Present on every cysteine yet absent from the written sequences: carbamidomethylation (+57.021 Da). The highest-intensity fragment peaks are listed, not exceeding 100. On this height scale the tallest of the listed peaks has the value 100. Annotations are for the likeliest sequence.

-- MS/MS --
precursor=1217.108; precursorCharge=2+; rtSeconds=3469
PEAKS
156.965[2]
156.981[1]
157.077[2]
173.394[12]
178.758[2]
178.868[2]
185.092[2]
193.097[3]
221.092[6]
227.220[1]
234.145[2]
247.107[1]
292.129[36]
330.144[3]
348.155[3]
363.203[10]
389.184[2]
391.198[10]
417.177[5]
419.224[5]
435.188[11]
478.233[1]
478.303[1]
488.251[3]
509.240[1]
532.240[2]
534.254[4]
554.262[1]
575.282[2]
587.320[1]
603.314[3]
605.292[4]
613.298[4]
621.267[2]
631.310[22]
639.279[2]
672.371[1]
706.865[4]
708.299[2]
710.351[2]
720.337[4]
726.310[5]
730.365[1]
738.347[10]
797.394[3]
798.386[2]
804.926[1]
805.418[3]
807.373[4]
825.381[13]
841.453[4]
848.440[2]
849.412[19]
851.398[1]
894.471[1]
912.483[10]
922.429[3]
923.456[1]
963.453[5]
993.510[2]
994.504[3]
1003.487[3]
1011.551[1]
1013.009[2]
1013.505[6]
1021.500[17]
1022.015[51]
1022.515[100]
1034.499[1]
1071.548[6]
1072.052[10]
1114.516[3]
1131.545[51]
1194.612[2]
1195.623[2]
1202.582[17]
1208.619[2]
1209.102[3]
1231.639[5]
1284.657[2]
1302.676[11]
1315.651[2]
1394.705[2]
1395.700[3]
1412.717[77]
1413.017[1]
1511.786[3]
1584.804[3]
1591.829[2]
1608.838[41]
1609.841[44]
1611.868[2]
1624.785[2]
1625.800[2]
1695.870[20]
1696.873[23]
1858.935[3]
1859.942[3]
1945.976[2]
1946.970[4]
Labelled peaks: 234.145 y2+, 419.224 y4+, 534.254 y5+, 605.292 y6+, 849.412 y8+, 963.453 y9+, 1034.499 y10+, 1131.545 y11+, 1202.582 y12+, 1412.717 y14+, 706.865 y14++, 1511.786 y15+, 1608.838 y16+, 804.926 y16++, 1695.870 y17+, 848.440 y17++, 1858.935 y18+, 1945.976 y19+, 1022.015 y20++, 1071.548 y21++, 221.092 b2+, 292.129 b3+, 391.198 b4+, 488.251 b5+, 575.282 b6+, 738.347 b7+, 825.381 b8+, 922.429 b9+, 1021.500 b10+, 1231.639 b12+, 1302.676 b13+, 1584.804 b16+, 1114.516 y11-NH3+, 1394.705 y14-H2O+, 1395.700 y14-NH3+, 1013.009 y20-H2O++, 1013.505 y20-NH3++, 720.337 b7-H2O+, 807.373 b8-H2O+, 1003.487 b10-H2O+, 1284.657 b13-H2O+, 193.097 a2+, 363.203 a4+, 710.351 a7+, 993.510 a10+, 185.092 internal-PS, 330.144 internal-PSY-H2O, 348.155 internal-PSY, 435.188 internal-PSYS, 478.303 internal-PVPLA, 532.240 internal-PSYSP, 631.310 internal-PSYSPV, 1022.515 y20++ 13C, 1072.052 y21++ 13C, 1609.841 y16+ 13C, 1696.873 y17+ 13C, 1859.942 y18+ 13C, 1946.970 y19+ 13C
Peptide call: GYAVPSYSPVPLAPANPFADANSK - 0.99
Theoretical neutral mass: 2432.2012 Da
Intensity explained: 87%
Organism: Ferrimicrobium acidiphilum
Precursor neutral mass: 2432.201 Da
Stretches of unproven order: G1-Y2, P11-L12, P17-F18, A21-N22, S23-K24

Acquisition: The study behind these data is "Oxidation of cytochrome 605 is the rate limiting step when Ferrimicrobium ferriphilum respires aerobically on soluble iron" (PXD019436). Sample source (organism): Ferrimicrobium acidiphilum DSM 19497. The sample: run type: fraction series; strain: DSM 19497; material: cells; fraction: basic reverse phase fraction 01. Digest: trypsin. Instrument: Orbitrap Fusion; fragmentation: HCD.